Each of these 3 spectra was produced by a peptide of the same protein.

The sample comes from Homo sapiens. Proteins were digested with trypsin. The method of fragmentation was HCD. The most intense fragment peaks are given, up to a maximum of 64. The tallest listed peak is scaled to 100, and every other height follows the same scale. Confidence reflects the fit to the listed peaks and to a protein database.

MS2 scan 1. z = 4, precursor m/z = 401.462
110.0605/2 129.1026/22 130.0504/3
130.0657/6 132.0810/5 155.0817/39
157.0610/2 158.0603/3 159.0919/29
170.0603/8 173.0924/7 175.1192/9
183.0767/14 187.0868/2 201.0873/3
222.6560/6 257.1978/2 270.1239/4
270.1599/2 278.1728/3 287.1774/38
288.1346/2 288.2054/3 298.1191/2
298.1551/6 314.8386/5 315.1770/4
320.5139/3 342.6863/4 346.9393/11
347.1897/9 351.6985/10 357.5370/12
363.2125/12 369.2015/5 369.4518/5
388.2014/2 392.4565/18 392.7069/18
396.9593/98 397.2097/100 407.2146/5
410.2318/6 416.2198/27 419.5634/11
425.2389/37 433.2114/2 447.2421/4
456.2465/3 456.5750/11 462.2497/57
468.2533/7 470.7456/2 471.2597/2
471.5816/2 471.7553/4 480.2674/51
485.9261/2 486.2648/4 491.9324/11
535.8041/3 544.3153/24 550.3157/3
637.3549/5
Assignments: y1 +R at 175.1192, y2 +L at 288.2054, y3(2+) +R at 222.6560, y4(2+) +E at 287.1774, y5(2+) +E at 351.6985, y6(2+) +E at 416.2198, y7(2+) +K at 480.2674, y7(3+) at 320.5139, y8(2+) +K at 544.3153, y8(3+) at 363.2125, y9(2+) +W at 637.3549, y9(3+) at 425.2389, y10(3+) +E at 468.2533, y11(3+) +A at 491.9324, y11(4+) at 369.2015, b2 +EA at 201.0873, y4-18(2+) at 278.1728, y6-18(2+) at 407.2146, y7-18(2+) at 471.2597, y7-17(2+) at 471.7553, y8-17(2+) at 535.8041, b2-18 at 183.0767, a2 at 173.0924, prec-18(4+) at 396.9593, prec-17(4+) at 397.2097, int. KK at 257.1978, imm(W) at 159.0919, y11(4+)+i at 369.4518
Peptide call: EAEWKKEEERLR, near certain

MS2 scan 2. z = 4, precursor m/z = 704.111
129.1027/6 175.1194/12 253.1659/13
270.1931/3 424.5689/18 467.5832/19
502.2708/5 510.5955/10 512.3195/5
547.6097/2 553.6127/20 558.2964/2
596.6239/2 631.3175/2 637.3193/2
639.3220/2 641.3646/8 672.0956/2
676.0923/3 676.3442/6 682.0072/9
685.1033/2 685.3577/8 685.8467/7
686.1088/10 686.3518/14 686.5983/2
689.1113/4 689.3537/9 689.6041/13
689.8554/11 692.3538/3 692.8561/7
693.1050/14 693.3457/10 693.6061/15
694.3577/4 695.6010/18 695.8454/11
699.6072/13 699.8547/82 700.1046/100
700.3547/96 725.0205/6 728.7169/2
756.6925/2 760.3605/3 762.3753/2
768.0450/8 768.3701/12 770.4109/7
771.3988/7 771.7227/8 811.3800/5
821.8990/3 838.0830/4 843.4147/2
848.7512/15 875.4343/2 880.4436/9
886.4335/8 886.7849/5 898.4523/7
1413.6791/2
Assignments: y1 +R at 175.1194, y4 +QAQ at 502.2708, y5 +E at 631.3175, y6 +E at 760.3605, y9(2+) +KAR at 558.2964, y10(3+) +R at 424.5689, y11(3+) +E at 467.5832, y12(3+) +E at 510.5955, y13(3+) +E at 553.6127, y14(3+) +E at 596.6239, y15(3+) +K at 639.3220, y16(3+) +Q at 682.0072, y17(3+) +E at 725.0205, y18(3+) +E at 768.0450, y20(3+) +LE at 848.7512, b2 +LR at 270.1931, b4 +LE at 512.3195, b5 +E at 641.3646, b6 +E at 770.4109, b7 +Q at 898.4523, b11 at 1413.6791, b16(3+) at 685.3577, b18(3+) +EE at 771.3988, b21(3+) +QAQ at 880.4436, y11-17(2+) at 692.3538, b2-17 at 253.1659, prec-18(4+) at 699.6072, prec-17(4+) at 699.8547, prec-17(4+)+i at 700.1046, prec-17(4+)+2i at 700.3547
Peptide call: LRLEEEQKEEEERKAREEQAQR, near certain

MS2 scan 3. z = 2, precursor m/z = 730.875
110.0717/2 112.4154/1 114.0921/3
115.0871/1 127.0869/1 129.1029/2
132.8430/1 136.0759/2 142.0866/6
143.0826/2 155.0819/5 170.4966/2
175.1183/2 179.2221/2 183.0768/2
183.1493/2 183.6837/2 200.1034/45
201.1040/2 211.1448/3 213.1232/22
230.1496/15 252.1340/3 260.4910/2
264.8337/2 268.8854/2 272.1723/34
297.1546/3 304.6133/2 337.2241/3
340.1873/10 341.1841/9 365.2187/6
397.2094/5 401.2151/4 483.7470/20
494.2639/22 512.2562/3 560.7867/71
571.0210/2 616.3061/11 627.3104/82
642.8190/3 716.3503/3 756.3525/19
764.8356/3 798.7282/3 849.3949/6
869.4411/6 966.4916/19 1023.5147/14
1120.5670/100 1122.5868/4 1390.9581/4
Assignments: y1 +R at 175.1183, y2 +P at 272.1723, y3 +E at 401.2151, y5 +PE at 627.3104, y6 +E at 756.3525, y7 +L at 869.4411, y8 +P at 966.4916, y8(2+) at 483.7470, y9 +G at 1023.5147, y9(2+) at 512.2562, y10 +P at 1120.5670, y10(2+) at 560.7867, b1 +(ac)-V at 142.0866, b2 +A at 213.1232, b3 +Q at 341.1841, y11-17(2+) at 616.3061, a1 at 114.0921, int. PG-28 at 127.0869, int. PG at 155.0819, int. PL-28 at 183.1493, int. AQ at 200.1034, int. PL at 211.1448, int. PGP at 252.1340, int. AQP at 297.1546, int. PLE at 340.1873, int. PGPL at 365.2187, int. GPLE at 397.2094, int. PGPLE at 494.2639
Peptide call: (ac)-VAQPGPLEPEEPR, near certain

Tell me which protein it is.
DDRGK domain-containing protein 1 (DDRGK1, Q96HY6).

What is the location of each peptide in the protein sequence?
VAQPGPLEPEEPR (47-59), EAEWKKEEERLR (153-164), LRLEEEQKEEEERKAREEQAQR (163-184).

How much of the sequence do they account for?
14% coverage, from 45 of 314 residues.